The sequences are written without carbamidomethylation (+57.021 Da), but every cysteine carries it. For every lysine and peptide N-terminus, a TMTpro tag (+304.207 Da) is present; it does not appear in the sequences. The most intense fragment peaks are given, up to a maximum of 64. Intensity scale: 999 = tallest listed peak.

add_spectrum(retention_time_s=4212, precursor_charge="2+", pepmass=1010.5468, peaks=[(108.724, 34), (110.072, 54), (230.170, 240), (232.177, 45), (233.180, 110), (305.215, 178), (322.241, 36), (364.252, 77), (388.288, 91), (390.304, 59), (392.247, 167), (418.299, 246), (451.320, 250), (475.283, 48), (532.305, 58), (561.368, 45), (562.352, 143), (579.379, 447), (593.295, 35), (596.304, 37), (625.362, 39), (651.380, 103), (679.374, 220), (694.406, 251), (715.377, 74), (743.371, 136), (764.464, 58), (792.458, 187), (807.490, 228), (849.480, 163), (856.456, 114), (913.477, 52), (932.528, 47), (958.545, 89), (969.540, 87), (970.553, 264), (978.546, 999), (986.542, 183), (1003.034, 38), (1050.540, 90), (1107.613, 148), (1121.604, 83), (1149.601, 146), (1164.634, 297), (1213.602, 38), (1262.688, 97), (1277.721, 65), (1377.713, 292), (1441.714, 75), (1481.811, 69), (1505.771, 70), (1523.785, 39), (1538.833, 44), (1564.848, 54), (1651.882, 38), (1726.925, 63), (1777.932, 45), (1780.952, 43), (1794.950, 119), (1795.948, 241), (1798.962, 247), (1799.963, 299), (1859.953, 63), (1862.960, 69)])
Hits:
#1 SM[Oxidation]GFIGHYLDQK (0.99)
PTMs: oxidation on M2; Molecular formula: C79[13C]14H144N18[15N]4O25S; Calculated monoisotopic mass: 2019.0745 Da; Precursor error: +2.3 ppm; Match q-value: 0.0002; Taxon: Homo sapiens
Explained peaks: 978.546 [precursor-CH4SO²⁺], 579.379 [y2], 1164.634 [y7], 1377.713 [b10-CH4SO], 970.553 [y5], 694.406 [y3], 451.320 [y1], 807.490 [y4], 679.374 [b4-CH4SO], 792.458 [b5-CH4SO], 986.542 [b7-CH4SO], 305.215 [cleaved tag], 392.247 [b1], 849.480 [b6-CH4SO], 1107.613 [y6], 1149.601 [b8-CH4SO], 562.352 [y2-NH3], 743.371 [b4], 856.456 [b5], 1262.688 [b9-CH4SO], 1050.540 [b7], 364.252 [a1], 1441.714 [b10], 715.377 [a4], 1505.771 [b11-CH4SO], 1481.811 [y10], 1277.721 [y8], 532.305 [b3-CH4SO], 110.072 [imm H], 1564.848 [y11-CH4SO], 913.477 [b6], 475.283 [b2-CH4SO], 561.368 [y2-H2O], 1213.602 [b8], 596.304 [b3]

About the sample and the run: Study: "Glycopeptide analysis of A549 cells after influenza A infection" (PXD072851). The sample: organism: Homo sapiens; influenza A virus; strain: A549; material: cells; fraction: F14. The protein sample was treated with trypsin for digestion. Fragmentation by HCD.